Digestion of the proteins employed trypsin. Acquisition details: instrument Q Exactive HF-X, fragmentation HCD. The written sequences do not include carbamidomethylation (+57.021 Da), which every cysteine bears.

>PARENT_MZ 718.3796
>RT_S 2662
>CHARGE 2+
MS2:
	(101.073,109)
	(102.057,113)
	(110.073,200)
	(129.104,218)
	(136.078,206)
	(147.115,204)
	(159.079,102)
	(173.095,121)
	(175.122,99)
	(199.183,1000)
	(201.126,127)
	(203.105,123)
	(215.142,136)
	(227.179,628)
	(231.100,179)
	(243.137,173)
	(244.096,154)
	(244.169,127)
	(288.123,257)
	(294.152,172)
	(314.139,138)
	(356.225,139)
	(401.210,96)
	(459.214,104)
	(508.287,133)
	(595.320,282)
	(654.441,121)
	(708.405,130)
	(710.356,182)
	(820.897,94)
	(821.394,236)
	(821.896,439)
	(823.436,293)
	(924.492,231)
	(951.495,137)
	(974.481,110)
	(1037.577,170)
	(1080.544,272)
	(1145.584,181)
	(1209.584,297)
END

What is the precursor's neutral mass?
1434.745 Da, i.e. (m/z − 1.00728) × 2.

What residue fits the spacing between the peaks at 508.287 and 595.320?
The step is 87.033; serine (S) has residue mass 87.032 and matches it.

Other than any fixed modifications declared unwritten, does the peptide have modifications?
Yes, this peptide has oxidation on M11.

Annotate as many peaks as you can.
199.18 -> a2; 227.18 -> b2; 1209.58 -> y10; 823.44 -> y7; 595.32 -> y5; 1080.54 -> y9; 129.10 -> y1-H2O; 147.12 -> y1; 1145.58 -> y10-CH4SO; 243.14 -> internal LE; 294.15 -> y2; 244.10 -> internal QD; 356.23 -> b3; 951.50 -> y8; 215.14 -> internal TL; 508.29 -> y4; 708.41 -> y6; 201.13 -> internal LS; 102.06 -> E immonium; 101.07 -> Q immonium

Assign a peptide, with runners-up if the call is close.
ILEEQDLSTLM(+15.99)K, 0.99

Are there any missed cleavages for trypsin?
No site was missed.

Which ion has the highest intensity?
The signal at m/z 199.183 is annotated a2: the first 2 residues (IL), charge 1+, minus CO.